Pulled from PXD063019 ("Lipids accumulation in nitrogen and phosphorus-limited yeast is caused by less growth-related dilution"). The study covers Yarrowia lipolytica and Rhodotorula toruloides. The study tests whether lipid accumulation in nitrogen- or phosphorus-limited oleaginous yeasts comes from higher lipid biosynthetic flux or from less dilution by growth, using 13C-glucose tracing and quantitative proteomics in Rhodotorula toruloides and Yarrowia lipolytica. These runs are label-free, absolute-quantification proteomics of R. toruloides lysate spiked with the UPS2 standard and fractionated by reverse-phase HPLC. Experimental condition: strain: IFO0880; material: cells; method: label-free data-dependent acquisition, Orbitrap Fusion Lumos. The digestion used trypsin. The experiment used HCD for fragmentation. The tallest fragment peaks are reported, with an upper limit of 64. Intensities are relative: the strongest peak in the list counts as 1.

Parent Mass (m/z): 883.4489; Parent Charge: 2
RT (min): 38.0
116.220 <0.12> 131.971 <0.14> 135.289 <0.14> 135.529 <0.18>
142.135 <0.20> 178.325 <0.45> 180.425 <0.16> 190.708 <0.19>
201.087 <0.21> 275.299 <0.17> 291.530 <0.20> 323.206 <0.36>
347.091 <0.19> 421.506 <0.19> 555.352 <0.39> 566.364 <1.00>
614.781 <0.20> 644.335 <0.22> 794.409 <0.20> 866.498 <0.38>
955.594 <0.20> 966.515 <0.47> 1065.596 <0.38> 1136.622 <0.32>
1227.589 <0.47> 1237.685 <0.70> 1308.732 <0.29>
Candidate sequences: {"AEADAATAVAEAEPPKPK": "90%"}
Modified residues: none; Molecular formula: C76H124N20O28; Precursor error: -3.5 ppm; Source protein: L domain-like protein (AAT19DRAFT_8593, A0A2T0AHP6); Location: 435-452
Labelled peaks: 201.087: b2; 323.206: internal PPK; 566.364: y5; 966.515: y9; 1065.596: y10; 1136.622: y11; 1237.685: y12; 1308.732: y13